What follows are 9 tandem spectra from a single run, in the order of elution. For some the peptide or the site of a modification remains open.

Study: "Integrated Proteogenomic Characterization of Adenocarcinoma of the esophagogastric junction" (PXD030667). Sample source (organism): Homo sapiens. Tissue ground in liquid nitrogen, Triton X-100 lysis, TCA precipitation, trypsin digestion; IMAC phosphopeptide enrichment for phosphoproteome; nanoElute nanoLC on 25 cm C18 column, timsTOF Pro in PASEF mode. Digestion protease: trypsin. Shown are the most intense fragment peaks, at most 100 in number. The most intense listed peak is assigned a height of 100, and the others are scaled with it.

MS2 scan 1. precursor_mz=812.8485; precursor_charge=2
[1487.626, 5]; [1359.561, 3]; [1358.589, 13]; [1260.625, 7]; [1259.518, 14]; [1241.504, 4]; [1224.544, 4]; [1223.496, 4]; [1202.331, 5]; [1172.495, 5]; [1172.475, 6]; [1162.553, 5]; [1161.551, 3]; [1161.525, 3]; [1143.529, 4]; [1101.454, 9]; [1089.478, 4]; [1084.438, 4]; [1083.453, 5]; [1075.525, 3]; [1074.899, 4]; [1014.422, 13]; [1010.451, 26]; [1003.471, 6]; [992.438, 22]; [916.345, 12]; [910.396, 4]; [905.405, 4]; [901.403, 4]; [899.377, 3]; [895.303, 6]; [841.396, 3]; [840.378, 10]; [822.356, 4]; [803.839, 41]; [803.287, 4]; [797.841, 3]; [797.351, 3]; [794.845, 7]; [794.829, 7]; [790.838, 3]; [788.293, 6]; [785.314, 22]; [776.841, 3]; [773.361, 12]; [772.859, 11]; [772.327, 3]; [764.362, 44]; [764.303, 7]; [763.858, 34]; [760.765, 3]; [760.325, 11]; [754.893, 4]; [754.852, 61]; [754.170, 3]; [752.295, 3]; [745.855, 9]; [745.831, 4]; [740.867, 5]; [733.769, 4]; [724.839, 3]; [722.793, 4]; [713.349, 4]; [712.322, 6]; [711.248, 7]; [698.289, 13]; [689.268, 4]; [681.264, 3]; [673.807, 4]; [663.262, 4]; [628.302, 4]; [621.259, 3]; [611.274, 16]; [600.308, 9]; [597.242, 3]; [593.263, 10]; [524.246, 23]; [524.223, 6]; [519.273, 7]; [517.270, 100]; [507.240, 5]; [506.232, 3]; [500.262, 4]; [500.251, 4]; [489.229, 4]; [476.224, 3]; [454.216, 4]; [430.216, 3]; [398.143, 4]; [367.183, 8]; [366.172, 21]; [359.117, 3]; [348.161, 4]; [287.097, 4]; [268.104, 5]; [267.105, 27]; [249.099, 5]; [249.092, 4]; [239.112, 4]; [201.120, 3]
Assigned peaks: 239.112 [a2]; 249.099 [b2-H2O]; 267.105 [b2]; 348.161 [b3-H2O]; 366.172 [b3]; 500.251 [y5-NH3]; 506.232 [b5-H2O]; 517.270 [y5]; 524.246 [b5]; 593.263 [b6-H2O]; 600.308 [y6-H3PO4]; 611.274 [b6]; 621.259 [y12-H2O(2+)]; 681.264 [y6-NH3]; 698.289 [y6]; 712.322 [b7]; 763.858 [parent-H3PO4(2+)]; 764.362 [parent-H3PO4(2+) iso1]; 785.314 [y7]; 803.839 [parent-H2O(2+)]; 822.356 [b8-H2O]; 840.378 [b8]; 910.396 [b9-NH3]; 1003.471 [y10-H3PO4]; 1010.451 [b10-H3PO4]; 1014.422 [y9]; 1083.453 [y10-H2O]; 1084.438 [y10-NH3]; 1101.454 [y10]; 1161.551 [y12-H3PO4]; 1162.553 [y12-H3PO4 iso1]; 1172.495 [y11]; 1241.504 [y12-H2O]; 1259.518 [y12]; 1260.625 [y13-H3PO4]; 1358.589 [y13]; 1487.626 [y14]
Putative peptide: HEVSASTQST[+79.9663]PASSR
Certainty: probable
Lower-ranked matches: n/a
Precursor error: -4.0 ppm | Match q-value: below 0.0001

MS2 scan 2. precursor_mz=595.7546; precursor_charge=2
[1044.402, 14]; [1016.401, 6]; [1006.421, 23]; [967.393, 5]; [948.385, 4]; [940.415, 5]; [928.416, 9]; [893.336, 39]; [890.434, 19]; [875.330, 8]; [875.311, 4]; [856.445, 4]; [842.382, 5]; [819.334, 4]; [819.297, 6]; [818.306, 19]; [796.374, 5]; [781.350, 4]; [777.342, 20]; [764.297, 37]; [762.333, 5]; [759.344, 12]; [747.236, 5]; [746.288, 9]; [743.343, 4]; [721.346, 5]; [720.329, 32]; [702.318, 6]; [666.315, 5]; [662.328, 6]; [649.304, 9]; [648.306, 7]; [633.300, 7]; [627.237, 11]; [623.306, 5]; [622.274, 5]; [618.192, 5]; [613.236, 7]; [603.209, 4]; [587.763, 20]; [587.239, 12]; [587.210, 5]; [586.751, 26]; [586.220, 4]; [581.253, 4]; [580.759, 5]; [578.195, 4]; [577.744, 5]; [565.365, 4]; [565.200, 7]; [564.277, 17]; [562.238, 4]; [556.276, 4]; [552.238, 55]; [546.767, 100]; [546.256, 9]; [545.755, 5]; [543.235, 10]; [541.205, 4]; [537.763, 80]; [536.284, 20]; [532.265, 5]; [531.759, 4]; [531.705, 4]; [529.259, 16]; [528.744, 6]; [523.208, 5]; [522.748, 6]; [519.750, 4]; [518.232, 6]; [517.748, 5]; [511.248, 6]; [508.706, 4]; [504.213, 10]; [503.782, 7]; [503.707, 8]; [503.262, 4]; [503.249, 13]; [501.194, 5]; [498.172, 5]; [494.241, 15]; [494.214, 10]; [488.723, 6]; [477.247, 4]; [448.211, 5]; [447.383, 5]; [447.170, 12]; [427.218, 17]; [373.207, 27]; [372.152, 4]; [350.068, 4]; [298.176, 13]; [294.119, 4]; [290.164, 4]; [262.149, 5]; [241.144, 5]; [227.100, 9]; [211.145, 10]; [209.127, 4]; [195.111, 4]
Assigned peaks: 211.145 [PL internal]; 227.100 [PE internal]; 298.176 [b3]; 373.207 [y3]; 427.218 [b4]; 447.170 [y7(2+)]; 477.247 [PLEH internal]; 503.249 [y9-H3PO4(2+)]; 529.259 [y5-H3PO4]; 536.284 [a5]; 543.235 [y9-H2O(2+)]; 546.767 [parent-H3PO4(2+)]; 552.238 [y9(2+)]; 564.277 [b5]; 586.751 [parent-H2O(2+)]; 587.239 [parent-NH3(2+)]; 627.237 [y5]; 633.300 [b6-H2O]; 666.315 [y6-H3PO4]; 720.329 [b7-H3PO4]; 746.288 [y6-H2O]; 764.297 [y6]; 818.306 [b7]; 875.330 [y7-H2O]; 893.336 [y7]; 1006.421 [y8]; 1016.401 [a9]; 1044.402 [b9]
Putative peptide: SPLEHSS[+79.9663]PEK
Certainty: probable
Lower-ranked matches: SPLEHS[+79.9663]SPEK, unlikely
Localization is not certain.
Precursor error: -5.9 ppm | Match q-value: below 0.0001

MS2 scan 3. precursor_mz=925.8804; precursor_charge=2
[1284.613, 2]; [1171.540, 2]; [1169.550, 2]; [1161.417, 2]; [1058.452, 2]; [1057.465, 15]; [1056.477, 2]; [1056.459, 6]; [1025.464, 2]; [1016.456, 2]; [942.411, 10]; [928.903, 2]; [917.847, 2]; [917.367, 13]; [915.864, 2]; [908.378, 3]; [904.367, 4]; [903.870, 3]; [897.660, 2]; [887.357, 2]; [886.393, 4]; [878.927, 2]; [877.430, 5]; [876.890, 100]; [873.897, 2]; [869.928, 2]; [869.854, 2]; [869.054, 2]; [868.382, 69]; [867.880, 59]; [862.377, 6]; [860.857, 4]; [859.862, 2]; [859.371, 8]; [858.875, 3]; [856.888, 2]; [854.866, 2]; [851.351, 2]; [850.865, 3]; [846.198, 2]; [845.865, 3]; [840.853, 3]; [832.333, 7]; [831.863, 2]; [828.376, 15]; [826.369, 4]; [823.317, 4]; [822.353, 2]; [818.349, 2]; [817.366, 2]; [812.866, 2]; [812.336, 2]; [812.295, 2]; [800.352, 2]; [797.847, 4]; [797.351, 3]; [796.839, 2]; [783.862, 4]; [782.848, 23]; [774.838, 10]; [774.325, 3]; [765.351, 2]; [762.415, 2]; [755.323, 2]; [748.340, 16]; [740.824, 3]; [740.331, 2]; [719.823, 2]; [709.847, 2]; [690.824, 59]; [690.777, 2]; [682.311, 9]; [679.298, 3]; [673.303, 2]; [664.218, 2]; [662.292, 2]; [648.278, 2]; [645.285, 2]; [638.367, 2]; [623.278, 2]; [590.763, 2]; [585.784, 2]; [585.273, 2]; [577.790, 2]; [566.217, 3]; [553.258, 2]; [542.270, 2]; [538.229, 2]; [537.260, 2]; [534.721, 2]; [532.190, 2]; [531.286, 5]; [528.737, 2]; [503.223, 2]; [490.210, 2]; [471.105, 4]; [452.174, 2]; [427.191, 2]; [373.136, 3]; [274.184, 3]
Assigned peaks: 274.184 [y2]; 373.136 [b4-H3PO4]; 471.105 [b4]; 528.737 [y8(2+)]; 531.286 [y4]; 585.273 [y9(2+)]; 673.303 [y5-H2O]; 682.311 [y11-NH3(2+)]; 690.824 [y11(2+)]; 748.340 [y12(2+)]; 782.848 [y13-H3PO4(2+)]; 823.317 [y13-NH3(2+)]; 826.369 [y14-H3PO4(2+)]; 828.376 [y6]; 876.890 [parent-H3PO4(2+)]; 917.367 [parent-NH3(2+)]; 942.411 [y7]; 1056.459 [y8]; 1169.550 [y9]
Putative peptide: TSS[+79.9663]DPNLNNHC[+57.0215]QEVR
Certainty: probable
Lower-ranked matches: n/a
Precursor error: +2.6 ppm

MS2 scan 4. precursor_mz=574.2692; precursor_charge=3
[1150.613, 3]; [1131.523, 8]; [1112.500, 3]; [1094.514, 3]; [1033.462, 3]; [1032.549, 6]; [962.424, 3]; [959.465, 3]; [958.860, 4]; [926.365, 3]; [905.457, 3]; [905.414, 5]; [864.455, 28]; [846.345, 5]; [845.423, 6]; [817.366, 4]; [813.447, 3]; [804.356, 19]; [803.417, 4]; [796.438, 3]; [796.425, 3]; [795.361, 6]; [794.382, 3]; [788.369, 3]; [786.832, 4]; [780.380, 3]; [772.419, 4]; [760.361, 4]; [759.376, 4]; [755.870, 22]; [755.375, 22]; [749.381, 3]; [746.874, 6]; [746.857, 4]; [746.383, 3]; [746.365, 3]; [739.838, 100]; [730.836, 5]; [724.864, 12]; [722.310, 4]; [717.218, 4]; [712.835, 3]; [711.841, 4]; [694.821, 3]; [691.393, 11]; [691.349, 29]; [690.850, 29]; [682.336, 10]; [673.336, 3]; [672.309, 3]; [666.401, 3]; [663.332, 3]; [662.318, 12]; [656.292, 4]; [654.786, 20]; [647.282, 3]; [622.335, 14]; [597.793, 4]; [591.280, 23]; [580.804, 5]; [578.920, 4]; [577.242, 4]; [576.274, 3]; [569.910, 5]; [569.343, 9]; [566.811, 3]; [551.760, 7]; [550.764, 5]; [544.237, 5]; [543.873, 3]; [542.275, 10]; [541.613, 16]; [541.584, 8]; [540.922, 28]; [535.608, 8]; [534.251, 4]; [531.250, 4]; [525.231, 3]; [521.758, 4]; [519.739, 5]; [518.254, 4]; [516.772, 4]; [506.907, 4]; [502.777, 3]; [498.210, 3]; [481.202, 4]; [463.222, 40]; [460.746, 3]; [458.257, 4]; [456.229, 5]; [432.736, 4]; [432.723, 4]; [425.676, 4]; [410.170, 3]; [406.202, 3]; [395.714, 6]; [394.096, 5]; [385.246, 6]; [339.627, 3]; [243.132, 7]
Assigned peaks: 243.132 [b2]; 394.096 [PES[+79.9663] internal]; 406.202 [y4]; 432.736 [b8-H3PO4(2+)]; 463.222 [y5]; 516.772 [b10-H3PO4(2+)]; 541.613 [parent-H3PO4(3+)]; 569.343 [b5]; 580.804 [b11-H3PO4(2+)]; 591.280 [y6]; 654.786 [y12(2+)]; 662.318 [y7]; 690.850 [y14-H3PO4(2+)]; 691.349 [y14-H3PO4(2+) iso1]; 724.864 [b15-H3PO4(2+)]; 730.836 [y14-H2O(2+)]; 739.838 [y14(2+)]; 755.375 [y15-H3PO4(2+)]; 755.870 [y15-H3PO4(2+) iso1]; 759.376 [y8]; 795.361 [y15-H2O(2+)]; 804.356 [y15(2+)]; 864.455 [b8-H3PO4]; 926.365 [y9]; 962.424 [b8]; 1032.549 [b10-H3PO4]; 1112.500 [b10-H2O]
Putative peptide: LEGIRPES[+79.9663]PAQGSGSR
Certainty: confident
Lower-ranked matches: n/a
Precursor error: -4.9 ppm | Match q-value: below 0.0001

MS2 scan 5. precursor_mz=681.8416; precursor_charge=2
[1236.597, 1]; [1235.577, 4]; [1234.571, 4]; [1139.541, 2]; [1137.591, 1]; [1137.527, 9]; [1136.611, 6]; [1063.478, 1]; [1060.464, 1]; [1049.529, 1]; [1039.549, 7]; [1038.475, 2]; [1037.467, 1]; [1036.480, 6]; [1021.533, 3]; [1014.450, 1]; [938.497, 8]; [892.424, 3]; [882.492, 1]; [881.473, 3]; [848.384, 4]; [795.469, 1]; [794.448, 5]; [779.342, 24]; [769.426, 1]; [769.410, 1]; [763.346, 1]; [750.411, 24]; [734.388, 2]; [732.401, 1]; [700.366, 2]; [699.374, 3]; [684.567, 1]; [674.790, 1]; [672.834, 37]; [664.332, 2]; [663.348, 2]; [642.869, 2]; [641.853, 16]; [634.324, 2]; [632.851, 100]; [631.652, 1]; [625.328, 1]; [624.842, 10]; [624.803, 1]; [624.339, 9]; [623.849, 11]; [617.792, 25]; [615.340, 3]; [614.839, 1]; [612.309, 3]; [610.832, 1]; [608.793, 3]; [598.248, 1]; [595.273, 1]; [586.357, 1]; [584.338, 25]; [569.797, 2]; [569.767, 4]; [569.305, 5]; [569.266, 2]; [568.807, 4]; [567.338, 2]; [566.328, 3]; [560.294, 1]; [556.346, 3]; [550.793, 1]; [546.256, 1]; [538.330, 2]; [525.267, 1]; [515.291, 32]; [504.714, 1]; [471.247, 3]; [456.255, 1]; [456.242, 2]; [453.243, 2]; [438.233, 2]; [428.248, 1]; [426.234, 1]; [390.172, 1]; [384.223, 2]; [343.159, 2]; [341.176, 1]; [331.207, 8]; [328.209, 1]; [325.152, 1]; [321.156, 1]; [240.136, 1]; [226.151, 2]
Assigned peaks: 226.151 [b2]; 331.207 [y3]; 343.159 [PTGS internal]; 384.223 [b4]; 390.172 [y7(2+)]; 453.243 [b5-H2O]; 456.242 [PTGSL internal]; 471.247 [b5]; 515.291 [y5]; 556.346 [a6]; 566.328 [b6-H2O]; 568.807 [y12-H3PO4(2+)]; 569.266 [y11(2+)]; 569.305 [y12-H3PO4(2+) iso1]; 584.338 [b6]; 608.793 [y12-H2O(2+)]; 617.792 [y12(2+)]; 632.851 [parent-H3PO4(2+)]; 672.834 [parent-H2O(2+)]; 750.411 [b8-H3PO4]; 779.342 [y7]; 794.448 [y8-H3PO4]; 848.384 [b8]; 881.473 [y9-H3PO4]; 892.424 [y8]; 938.497 [y10-H3PO4]; 1014.450 [b10-H2O]; 1036.480 [y10]; 1039.549 [y11-H3PO4]; 1136.611 [y12-H3PO4]; 1137.527 [y11]; 1234.571 [y12]; 1235.577 [y12 iso1]
Putative peptide: KPTGSLPS[+79.9663]PSGVR
Certainty: confident
Lower-ranked matches: n/a
Precursor error: -1.3 ppm | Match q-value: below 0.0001

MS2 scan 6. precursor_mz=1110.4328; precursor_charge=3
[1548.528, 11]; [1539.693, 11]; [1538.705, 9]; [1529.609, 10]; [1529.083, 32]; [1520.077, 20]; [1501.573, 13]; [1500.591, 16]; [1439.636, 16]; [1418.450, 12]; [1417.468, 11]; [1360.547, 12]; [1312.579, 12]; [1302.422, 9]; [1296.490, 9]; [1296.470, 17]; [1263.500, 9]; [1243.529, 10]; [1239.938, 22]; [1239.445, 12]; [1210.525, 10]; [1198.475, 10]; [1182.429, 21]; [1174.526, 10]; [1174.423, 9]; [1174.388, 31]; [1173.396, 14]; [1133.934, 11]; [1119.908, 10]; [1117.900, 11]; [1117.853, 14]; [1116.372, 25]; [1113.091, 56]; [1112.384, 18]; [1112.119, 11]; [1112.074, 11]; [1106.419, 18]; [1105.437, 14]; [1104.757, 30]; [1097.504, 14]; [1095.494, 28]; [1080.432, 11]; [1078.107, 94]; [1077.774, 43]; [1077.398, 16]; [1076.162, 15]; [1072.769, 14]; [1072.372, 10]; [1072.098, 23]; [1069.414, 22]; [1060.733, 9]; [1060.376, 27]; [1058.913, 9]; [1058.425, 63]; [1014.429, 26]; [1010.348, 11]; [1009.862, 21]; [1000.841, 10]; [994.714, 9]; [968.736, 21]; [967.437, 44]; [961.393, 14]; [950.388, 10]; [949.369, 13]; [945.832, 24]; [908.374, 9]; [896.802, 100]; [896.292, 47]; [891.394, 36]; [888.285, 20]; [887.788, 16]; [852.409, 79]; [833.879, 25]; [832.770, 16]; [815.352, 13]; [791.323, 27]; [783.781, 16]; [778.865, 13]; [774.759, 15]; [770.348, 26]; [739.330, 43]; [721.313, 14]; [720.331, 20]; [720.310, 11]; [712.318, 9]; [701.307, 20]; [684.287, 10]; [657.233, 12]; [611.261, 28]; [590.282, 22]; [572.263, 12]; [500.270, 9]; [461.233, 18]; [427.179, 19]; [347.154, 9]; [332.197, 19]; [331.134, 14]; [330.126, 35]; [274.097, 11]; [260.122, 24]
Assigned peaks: 330.126 [b3]; 332.197 [y3]; 427.179 [b4]; 461.233 [y4]; 572.263 [y5-H2O]; 590.282 [y5]; 611.261 [b6]; 701.307 [y6-H2O]; 721.313 [b7-H2O]; 739.330 [b7]; 774.759 [y13(2+)]; 852.409 [b8]; 887.788 [y15-NH3(2+)]; 888.285 [y15-NH3(2+) iso1]; 896.292 [y15(2+)]; 945.832 [y16(2+)]; 949.369 [y8]; 967.437 [b9]; 1000.841 [y17-H2O(2+)]; 1009.862 [y17(2+)]; 1060.376 [y18(2+)]; 1077.774 [parent-H3PO4(3+)]; 1078.107 [parent-H3PO4(3+) iso1]; 1095.494 [b10]; 1104.757 [parent-NH3(3+)]; 1116.372 [y9]; 1117.900 [y19(2+)]; 1173.396 [y10]; 1210.525 [b11]; 1239.445 [y21(2+)]; 1239.938 [y21(2+) iso1]; 1302.422 [y11]; 1417.468 [y12]; 1439.636 [b13]; 1500.591 [y26(2+)]; 1538.705 [b14]; 1548.528 [y13]
Putative peptide: AEEPPSQLDQDTQVQDMDEGS[+79.9663]DDEEEGQK
Certainty: confident
Lower-ranked matches: n/a
Precursor error: +1.3 ppm | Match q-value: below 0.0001

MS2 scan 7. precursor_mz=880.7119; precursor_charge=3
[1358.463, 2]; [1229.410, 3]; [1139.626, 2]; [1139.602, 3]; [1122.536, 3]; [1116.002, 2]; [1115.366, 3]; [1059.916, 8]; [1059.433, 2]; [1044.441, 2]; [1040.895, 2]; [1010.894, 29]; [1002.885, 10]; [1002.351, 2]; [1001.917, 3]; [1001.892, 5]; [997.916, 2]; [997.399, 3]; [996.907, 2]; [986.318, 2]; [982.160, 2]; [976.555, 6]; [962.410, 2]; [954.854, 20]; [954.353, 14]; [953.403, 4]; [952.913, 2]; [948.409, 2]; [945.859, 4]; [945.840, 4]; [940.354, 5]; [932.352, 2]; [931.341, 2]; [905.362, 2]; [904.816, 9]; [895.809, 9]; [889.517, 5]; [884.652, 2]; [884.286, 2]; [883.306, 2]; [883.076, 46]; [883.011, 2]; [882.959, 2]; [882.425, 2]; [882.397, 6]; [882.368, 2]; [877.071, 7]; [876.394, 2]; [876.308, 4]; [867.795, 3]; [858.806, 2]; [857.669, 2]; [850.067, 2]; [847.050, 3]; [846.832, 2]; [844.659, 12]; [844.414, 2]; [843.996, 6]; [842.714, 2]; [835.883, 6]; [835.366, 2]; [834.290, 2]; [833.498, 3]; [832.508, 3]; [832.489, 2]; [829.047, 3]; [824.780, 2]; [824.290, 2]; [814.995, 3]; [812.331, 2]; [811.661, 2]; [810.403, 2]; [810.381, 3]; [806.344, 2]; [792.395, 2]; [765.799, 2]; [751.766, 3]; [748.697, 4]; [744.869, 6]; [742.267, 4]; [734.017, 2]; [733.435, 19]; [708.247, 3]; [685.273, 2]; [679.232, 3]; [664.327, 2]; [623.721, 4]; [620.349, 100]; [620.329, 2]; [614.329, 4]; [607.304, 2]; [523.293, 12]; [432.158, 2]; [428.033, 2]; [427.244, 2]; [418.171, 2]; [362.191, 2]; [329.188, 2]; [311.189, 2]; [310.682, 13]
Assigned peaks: 310.682 [y6(2+)]; 329.188 [y3]; 523.293 [y5]; 620.349 [y6]; 679.232 [b12(2+)]; 733.435 [y7]; 742.267 [b14-H2O(2+)]; 824.290 [b15-NH3(2+)]; 832.508 [y8]; 867.795 [b16-NH3(2+)]; 876.308 [b16(2+)]; 889.517 [y9]; 895.809 [b17-H2O(2+)]; 904.816 [b17(2+)]; 945.840 [b18-NH3(2+)]; 954.353 [b18(2+)]; 954.854 [b18(2+) iso1]; 976.555 [y10]; 986.318 [b9]; 1001.892 [b19-H2O(2+)]; 1010.894 [b19(2+)]; 1059.433 [b20(2+)]; 1115.366 [b10]; 1139.626 [y11]; 1229.410 [b11]
Putative peptide: HAASY[+79.9663]SSDSENQGSYSGVIPPPPGR
Certainty: probable
Lower-ranked matches: HAAS[+79.9663]YSSDSENQGSYSGVIPPPPGR, unlikely
Localization is not certain.
Precursor error: -5.7 ppm

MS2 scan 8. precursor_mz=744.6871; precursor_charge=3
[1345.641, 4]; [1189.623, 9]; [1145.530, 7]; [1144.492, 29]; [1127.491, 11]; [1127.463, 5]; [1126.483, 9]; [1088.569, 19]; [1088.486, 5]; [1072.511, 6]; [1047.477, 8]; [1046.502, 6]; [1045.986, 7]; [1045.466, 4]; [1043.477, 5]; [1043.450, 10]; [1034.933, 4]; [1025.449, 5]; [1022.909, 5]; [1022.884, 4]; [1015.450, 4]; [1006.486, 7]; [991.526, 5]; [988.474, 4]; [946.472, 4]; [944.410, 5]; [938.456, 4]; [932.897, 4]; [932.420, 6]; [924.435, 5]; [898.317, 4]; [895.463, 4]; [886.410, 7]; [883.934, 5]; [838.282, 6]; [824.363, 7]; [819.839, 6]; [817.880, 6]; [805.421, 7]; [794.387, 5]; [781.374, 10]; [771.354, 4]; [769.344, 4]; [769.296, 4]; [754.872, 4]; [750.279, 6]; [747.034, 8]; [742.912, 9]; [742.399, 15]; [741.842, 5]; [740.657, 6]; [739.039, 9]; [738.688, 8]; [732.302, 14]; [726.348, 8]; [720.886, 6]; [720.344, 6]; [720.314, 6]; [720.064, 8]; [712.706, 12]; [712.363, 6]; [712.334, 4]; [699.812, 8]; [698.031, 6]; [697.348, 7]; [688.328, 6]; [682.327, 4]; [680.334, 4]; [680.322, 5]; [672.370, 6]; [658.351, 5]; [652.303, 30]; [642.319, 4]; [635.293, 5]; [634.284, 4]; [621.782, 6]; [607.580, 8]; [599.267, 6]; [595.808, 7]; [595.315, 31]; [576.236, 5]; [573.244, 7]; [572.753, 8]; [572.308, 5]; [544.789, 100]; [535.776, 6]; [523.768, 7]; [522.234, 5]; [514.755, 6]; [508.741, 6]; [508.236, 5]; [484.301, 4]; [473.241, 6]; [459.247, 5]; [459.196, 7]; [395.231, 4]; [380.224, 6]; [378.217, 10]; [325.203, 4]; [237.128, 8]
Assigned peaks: 395.231 [PPVT internal]; 473.241 [b10-H3PO4(2+)]; 522.234 [b10(2+)]; 523.768 [b11-H3PO4(2+)]; 535.776 [y10-H2O(2+)]; 544.789 [y10(2+)]; 572.753 [b11(2+)]; 595.315 [y11(2+)]; 652.303 [b7-H3PO4]; 680.334 [y6]; 726.348 [b14(2+)]; 738.688 [parent-H2O(3+)]; 750.279 [b7]; 781.374 [y7]; 991.526 [y9]; 1015.450 [a10]; 1025.449 [b10-H2O]; 1043.450 [b10]; 1088.569 [y10]; 1126.483 [b11-H2O]; 1127.491 [b11-H2O iso1]; 1144.492 [b11]; 1189.623 [y11]
Putative peptide: HSSGSLT[+79.9663]PPVTPPITPSSSFR
Certainty: possible
Lower-ranked matches: HSSGS[+79.9663]LTPPVTPPITPSSSFR, unlikely; HS[+79.9663]SGSLTPPVTPPITPSSSFR, unlikely; HSS[+79.9663]GSLTPPVTPPITPSSSFR, unlikely
Localization is not certain.

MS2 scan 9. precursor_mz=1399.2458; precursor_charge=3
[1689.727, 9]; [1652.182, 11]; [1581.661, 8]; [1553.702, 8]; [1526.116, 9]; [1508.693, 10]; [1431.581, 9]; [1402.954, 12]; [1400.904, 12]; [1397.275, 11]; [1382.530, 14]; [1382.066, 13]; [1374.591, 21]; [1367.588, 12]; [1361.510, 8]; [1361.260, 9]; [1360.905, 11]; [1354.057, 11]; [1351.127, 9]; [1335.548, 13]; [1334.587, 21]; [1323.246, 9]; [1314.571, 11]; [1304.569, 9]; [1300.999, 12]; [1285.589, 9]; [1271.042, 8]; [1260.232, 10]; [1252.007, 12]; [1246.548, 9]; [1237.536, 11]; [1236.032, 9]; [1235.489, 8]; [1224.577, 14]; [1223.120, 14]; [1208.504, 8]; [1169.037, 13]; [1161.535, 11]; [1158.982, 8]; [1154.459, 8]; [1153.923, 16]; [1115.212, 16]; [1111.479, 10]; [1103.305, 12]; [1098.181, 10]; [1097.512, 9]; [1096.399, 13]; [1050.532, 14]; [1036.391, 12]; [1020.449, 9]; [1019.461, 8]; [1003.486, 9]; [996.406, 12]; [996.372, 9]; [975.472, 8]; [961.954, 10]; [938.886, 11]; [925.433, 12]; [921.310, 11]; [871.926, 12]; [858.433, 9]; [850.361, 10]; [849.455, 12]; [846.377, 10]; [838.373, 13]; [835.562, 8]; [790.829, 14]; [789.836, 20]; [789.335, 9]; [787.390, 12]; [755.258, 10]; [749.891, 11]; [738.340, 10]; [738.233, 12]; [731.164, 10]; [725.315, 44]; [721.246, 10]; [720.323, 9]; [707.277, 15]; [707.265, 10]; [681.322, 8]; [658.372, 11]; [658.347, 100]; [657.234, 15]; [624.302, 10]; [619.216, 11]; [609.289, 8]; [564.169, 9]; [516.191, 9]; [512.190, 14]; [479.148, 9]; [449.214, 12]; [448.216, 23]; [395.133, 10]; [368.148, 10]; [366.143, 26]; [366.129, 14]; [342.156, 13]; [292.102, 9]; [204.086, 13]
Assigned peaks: 395.133 [b3]; 448.216 [y4]; 658.347 [y6]; 707.277 [b6]; 738.340 [b7-H3PO4]; 787.390 [y7]; 858.433 [y8]; 1036.391 [b9]; 1158.982 [y20(2+)]; 1246.548 [y23-H3PO4(2+)]; 1252.007 [y22(2+)]; 1335.548 [b12]; 1508.693 [b15-H3PO4]
Putative peptide: NLS[+79.9663]PSQEEAGLEDGVSGEISDTELEQTDS[+79.9663]C[+57.0215]AEPLSEGR
Certainty: possible
Lower-ranked matches: NLS[+79.9663]PSQEEAGLEDGVSGEIS[+79.9663]DTELEQTDSC[+57.0215]AEPLSEGR, unlikely; NLS[+79.9663]PSQEEAGLEDGVSGEISDTELEQT[+79.9663]DSC[+57.0215]AEPLSEGR, unlikely
Localization is not certain.